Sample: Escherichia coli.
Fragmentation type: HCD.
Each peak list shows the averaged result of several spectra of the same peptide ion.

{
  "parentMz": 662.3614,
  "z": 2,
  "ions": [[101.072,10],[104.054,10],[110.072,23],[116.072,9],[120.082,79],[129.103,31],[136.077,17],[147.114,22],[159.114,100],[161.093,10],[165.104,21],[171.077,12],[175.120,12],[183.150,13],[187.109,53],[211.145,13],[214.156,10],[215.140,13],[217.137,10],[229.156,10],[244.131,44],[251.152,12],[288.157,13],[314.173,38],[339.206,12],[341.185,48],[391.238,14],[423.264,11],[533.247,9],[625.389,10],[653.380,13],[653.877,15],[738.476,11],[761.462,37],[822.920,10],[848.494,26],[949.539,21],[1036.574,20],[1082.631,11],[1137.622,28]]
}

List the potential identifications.
* SVTSTSPLQYLK (prob. 99%)

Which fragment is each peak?
147.114 y1; 423.264 y3; 761.462 y6; 848.494 y7; 949.539 y8; 1036.574 y9; 1137.622 y10; 187.109 b2; 288.157 b3; 129.103 y1-18; 159.114 a2; 183.150 int(PL-28); 211.145 int(PL); 339.206 int(PLQ); 101.072 Q immonium; 136.077 Y immonium

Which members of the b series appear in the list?
b2 and b3.

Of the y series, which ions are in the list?
y1, y3, y6, y7, y8, y9 and y10.